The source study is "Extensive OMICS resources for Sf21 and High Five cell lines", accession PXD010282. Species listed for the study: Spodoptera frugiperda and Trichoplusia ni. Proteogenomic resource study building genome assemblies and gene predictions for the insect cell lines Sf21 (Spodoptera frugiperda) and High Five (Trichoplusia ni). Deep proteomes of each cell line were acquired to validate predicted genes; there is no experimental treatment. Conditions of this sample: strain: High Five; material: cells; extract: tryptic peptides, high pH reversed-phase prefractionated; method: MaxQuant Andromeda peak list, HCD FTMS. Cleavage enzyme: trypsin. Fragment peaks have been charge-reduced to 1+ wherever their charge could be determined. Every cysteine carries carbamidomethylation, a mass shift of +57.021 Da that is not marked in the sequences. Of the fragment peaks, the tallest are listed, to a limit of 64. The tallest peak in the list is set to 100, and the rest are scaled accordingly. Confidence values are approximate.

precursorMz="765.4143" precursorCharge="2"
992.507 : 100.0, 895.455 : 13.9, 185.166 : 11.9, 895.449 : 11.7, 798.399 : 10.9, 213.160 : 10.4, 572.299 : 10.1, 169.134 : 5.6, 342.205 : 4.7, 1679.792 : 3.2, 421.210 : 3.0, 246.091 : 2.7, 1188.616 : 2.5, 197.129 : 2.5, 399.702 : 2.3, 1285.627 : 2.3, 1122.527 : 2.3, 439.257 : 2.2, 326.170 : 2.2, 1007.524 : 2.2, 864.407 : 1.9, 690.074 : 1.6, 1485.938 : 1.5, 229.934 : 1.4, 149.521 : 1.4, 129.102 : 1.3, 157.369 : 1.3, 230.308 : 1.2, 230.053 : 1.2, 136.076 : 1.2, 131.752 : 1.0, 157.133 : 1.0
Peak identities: y5 at 572.299, y7 +PE at 798.399, y7++ at 399.702, y8 +P at 895.455, y9 +P at 992.507, y11 +PV at 1188.616, b2 +LV at 213.160, b3 +E at 342.205, b4 +P at 439.257, y1-H2O at 129.102, a2 at 185.166, internal PV-CO at 169.134, internal PV at 197.129, internal VEP at 326.170, internal PPPE at 421.210
Possible sequences:
1) LVEPVPPPEPVNDK (0.99)
Modified residues: none; Molecular formula: C70H112N16O22; Mass error: +0.2 ppm; Observed mass: 1528.814 Da